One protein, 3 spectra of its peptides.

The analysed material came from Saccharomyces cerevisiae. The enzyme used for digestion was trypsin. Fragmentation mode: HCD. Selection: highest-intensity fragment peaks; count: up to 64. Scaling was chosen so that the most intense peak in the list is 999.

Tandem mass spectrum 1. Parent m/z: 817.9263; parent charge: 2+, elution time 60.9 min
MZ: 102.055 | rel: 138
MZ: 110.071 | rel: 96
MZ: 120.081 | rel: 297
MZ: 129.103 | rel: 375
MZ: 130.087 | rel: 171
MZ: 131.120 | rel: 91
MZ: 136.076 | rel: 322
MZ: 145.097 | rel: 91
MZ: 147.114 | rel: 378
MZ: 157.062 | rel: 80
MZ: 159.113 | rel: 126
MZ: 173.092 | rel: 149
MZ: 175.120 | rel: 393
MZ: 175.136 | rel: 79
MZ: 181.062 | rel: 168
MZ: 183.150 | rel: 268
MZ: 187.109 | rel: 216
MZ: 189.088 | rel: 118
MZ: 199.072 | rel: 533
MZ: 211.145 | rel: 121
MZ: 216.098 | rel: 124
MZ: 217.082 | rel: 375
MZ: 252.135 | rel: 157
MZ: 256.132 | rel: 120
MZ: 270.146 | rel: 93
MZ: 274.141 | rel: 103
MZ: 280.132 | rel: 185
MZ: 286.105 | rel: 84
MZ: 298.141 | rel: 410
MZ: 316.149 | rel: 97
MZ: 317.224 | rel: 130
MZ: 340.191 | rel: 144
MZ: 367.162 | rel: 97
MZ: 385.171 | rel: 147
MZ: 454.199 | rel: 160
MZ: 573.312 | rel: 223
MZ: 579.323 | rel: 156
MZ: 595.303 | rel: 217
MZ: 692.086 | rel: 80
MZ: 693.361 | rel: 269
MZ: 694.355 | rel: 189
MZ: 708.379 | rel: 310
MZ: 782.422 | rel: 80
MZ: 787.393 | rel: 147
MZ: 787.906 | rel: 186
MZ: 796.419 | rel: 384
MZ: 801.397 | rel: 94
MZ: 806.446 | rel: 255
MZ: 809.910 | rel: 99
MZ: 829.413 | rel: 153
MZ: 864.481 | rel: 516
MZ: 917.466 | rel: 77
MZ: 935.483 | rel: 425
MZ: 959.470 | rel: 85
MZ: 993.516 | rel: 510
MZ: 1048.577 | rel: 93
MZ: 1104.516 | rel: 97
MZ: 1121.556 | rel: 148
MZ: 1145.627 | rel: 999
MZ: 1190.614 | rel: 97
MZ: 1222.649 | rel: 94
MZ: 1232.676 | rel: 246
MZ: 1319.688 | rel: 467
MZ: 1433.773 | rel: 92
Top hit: ESVSSPIELNFDAVK (confidence 90%)
Fragment assignments: y(1) 147.114 | y(3) 317.224 | y(5) 579.323 | y(6) 693.361 | y(7) 806.446 | y(8) 935.483 | y(9) 1048.577 | y(10) 1145.627 | y(10)++ 573.312 | y(11) 1232.676 | y(12) 1319.688 | b(2) 217.082 | b(3) 316.149 | b(8) 829.413 | y(1)-H2O 129.103 | y(1)-NH3 130.087 | y(8)-H2O 917.466 | b(2)-H2O 199.072 | b(3)-H2O 298.141 | b(4)-H2O 385.171 | a(1) 102.055 | a(2) 189.088 | internal SV-CO 159.113 | internal PI-CO 183.150 | internal SV 187.109 | internal PI 211.145 | internal SVS-H2O 256.132 | internal SVS 274.141 | internal PIE 340.191 | F immonium 120.081

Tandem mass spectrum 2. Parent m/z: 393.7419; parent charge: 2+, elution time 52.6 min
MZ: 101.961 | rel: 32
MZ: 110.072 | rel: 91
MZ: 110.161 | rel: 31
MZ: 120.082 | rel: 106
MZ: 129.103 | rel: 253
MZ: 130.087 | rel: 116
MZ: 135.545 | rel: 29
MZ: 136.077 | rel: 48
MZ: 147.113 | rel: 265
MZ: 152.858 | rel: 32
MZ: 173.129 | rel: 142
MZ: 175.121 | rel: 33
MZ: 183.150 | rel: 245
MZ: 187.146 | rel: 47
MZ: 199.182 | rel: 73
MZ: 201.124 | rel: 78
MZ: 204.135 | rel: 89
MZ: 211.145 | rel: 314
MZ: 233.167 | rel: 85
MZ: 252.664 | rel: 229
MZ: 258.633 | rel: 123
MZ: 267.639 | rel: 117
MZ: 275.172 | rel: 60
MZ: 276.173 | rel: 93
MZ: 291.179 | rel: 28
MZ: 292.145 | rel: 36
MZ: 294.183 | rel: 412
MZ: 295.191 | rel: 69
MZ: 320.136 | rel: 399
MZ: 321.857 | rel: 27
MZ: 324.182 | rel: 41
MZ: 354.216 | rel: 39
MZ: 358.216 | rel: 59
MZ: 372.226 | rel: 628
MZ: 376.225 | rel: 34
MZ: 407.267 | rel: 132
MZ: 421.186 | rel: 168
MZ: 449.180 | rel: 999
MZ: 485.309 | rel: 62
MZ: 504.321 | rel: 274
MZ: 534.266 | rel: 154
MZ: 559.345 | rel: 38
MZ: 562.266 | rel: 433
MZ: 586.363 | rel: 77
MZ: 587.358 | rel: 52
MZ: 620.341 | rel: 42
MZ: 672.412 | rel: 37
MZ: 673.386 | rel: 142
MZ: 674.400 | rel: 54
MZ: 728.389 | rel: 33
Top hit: LSTLPAGK (confidence 99%)
Fragment assignments: y(1) 147.113 | y(2) 204.135 | y(3) 275.172 | y(4) 372.226 | y(5) 485.309 | y(6) 586.363 | y(7) 673.386 | b(2) 201.124 | y(1)-H2O 129.103 | y(1)-NH3 130.087 | y(4)-H2O 354.216 | a(2) 173.129

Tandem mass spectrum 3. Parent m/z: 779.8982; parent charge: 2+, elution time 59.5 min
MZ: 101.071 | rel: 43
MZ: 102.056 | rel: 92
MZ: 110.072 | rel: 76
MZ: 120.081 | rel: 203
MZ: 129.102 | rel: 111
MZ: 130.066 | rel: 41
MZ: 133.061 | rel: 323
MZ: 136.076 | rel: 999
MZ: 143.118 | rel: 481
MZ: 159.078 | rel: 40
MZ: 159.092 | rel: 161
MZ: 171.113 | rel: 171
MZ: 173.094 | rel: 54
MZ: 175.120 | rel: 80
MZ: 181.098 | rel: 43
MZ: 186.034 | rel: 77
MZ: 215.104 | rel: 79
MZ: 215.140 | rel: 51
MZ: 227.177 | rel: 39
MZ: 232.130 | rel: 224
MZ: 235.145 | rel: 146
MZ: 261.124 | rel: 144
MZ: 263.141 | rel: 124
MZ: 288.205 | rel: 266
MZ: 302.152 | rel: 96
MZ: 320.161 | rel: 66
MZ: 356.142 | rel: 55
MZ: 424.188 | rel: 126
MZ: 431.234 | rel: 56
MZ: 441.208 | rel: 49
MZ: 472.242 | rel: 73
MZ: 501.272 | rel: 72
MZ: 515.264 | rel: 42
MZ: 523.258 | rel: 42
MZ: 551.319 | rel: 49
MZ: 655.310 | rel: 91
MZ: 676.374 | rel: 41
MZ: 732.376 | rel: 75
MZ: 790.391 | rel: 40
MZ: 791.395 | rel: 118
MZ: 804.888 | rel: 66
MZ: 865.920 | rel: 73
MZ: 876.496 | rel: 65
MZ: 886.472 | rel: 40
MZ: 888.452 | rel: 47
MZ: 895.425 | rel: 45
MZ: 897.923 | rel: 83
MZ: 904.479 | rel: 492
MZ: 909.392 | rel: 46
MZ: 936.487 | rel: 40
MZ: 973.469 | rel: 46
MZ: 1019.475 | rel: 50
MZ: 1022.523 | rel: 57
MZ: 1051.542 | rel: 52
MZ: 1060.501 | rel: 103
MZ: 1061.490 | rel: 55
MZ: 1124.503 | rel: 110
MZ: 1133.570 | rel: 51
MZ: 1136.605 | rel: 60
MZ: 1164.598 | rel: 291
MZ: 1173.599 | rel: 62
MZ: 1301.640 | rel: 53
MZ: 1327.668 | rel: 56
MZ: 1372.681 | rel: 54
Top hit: ATFLKDDLPYYVN (confidence 99%)
Fragment assignments: y(1) 133.061 | y(2) 232.130 | y(5) 655.310 | b(2) 173.094 | b(3) 320.161 | b(6) 676.374 | b(7) 791.395 | b(8) 904.479 | b(9)++ 501.272 | b(10) 1164.598 | b(11) 1327.668 | y(2)-NH3 215.104 | b(3)-H2O 302.152 | b(8)-H2O 886.472 | a(10) 1136.605 | internal YV-CO 235.145 | internal PY 261.124 | internal YV 263.141 | internal PYY 424.188 | internal LKDD 472.242 | internal PYYV 523.258 | F immonium 120.081 | Y immonium 136.076

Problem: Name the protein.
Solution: Cytochrome b-c1 complex subunit 2, mitochondrial (QCR2, P07257).

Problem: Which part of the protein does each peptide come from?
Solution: ATFLKDDLPYYVN (91-103), LSTLPAGK (206-213), ESVSSPIELNFDAVK (330-344).

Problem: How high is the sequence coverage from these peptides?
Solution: The peptides include 36 of the 368 residues of the protein (10%).